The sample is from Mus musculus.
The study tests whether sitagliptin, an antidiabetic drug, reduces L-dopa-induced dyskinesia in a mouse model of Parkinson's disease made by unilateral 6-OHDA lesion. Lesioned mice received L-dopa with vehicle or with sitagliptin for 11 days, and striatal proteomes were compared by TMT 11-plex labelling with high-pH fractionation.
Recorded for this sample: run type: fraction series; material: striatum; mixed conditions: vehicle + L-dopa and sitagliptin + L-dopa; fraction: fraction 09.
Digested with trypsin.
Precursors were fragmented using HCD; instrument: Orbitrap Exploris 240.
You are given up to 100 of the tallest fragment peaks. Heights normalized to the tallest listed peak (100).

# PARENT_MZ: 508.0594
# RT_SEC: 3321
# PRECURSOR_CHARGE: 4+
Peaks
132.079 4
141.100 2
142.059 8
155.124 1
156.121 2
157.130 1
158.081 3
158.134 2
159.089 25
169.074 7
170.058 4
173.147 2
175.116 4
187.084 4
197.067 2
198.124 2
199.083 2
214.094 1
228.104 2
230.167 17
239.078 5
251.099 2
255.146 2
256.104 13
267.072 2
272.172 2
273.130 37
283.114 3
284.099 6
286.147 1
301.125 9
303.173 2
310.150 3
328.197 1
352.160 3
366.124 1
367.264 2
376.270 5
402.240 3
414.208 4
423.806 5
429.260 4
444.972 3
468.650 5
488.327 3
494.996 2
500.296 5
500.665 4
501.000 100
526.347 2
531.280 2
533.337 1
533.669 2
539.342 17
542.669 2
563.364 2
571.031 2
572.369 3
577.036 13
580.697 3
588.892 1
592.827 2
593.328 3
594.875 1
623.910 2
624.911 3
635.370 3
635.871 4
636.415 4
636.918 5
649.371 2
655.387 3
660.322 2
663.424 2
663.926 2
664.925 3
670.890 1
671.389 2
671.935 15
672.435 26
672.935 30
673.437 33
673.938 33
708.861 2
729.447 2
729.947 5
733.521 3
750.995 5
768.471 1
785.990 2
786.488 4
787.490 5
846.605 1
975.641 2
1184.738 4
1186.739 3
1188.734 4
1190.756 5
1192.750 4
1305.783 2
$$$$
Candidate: NWLDPAK(+229.16)EIK(+229.16)K(+229.16)
Assignment confidence: very likely, 95%
Elemental formula: C86[13C]12H160N19[15N]3O23
Theoretical neutral mass: 2028.2340 Da
Matched intensity: 44%
Backbone bonds with an ion: 9 of 10
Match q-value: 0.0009
Observed mass: 2028.208 Da
Identified fragments:
y1+: 376.270
y2+: 733.521
y2++: 367.264
y3+: 846.605
y3++: 423.806
y4+: 975.641
y4++: 488.327
y5+++: 444.972
y6+++: 468.650
y7++: 750.995
y7+++: 501.000
y8+++: 539.342
y9+++: 577.036
b2+: 301.125
b3+: 414.208
b2-H2O+: 283.114
b2-NH3+: 284.099
a2+: 273.130
int(PAK(+229.16)): 526.347
int(PAK(+229.16)E): 655.387
int(PAK(+229.16)EI): 768.471
Imm-W: 159.089
cleaved tag: 230.167